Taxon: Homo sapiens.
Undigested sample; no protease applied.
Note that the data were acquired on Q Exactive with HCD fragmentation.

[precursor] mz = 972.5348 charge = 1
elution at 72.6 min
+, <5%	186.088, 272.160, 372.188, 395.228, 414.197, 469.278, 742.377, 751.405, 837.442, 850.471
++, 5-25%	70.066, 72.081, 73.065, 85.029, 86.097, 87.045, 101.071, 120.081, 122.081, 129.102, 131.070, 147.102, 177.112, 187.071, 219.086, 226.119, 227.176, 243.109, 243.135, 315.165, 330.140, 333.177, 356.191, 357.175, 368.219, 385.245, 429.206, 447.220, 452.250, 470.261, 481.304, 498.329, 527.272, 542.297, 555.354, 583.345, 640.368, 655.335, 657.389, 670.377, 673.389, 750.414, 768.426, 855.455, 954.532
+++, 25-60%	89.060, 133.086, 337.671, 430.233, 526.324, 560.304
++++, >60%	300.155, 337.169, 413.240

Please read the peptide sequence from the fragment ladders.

The neutral mass of the precursor (m/z 972.5348, 1+) is 971.528 Da.

y-ion series, C-terminus onward, starting at 19.018 (water plus a proton):
y(n) 333.177: +314.159 = maybe K + W; order not shown
y(n) 447.220: +114.043 = tentatively N, or G + G
y(n) 560.304: +113.084 = L/I
y(n) 673.389: +113.085 = L/I
Whole peptide (MH+) minus the last y ion: 299.15 = maybe L/I + W; order not shown

Reading from the N-terminal end, the b series starts at a proton (1.007):
b(n) 187.071: +186.064 = maybe W, or A + D, or E + G; order not shown
b(n) 300.155: +113.084 = L/I
b(n) 413.240: +113.085 = L/I
b(n) 526.324: +113.084 = L/I
b(n) 583.345: +57.021 = G
b(n) 640.368: +57.023 = G
b(n) 768.426: +128.058 = Q
b(n) 855.455: +87.029 = S
What remains between the final b ion and the whole peptide (MH+, less water)? 99.07 = V

These steps get as far as {186.064}LLLGGQSV, leaving the gaps open. I and L are not distinguished.

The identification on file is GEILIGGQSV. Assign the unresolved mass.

186.064: GE, 186.064 by calculation
Whole peptide: calculated 971.529 Da, measured 971.528.

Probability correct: 99%
Peak identities: [(413.240, "b4"), (300.155, "b3"), (526.324, "b5"), (560.304, "y6"), (86.097, "imm L/I"), (498.329, "a5"), (429.206, "y5-H2O"), (385.245, "a4"), (673.389, "y7"), (330.140, "internal-GGQS"), (447.220, "y5"), (243.109, "internal-GGQ"), (356.191, "internal-IGGQ"), (583.345, "b6"), (768.426, "b8"), (227.176, "internal-IL"), (855.455, "b9"), (640.368, "b7"), (954.532, "p-H2O"), (101.071, "imm Q"), (333.177, "y3"), (750.414, "b8-H2O"), (555.354, "a6"), (187.071, "b2"), (72.081, "imm V"), (542.297, "y6-H2O"), (243.135, "internal-EI"), (315.165, "y3-H2O"), (272.160, "a3"), (837.442, "b9-H2O"), (372.188, "y4-H2O"), (186.088, "internal-GQ"), (751.405, "b8-NH3")]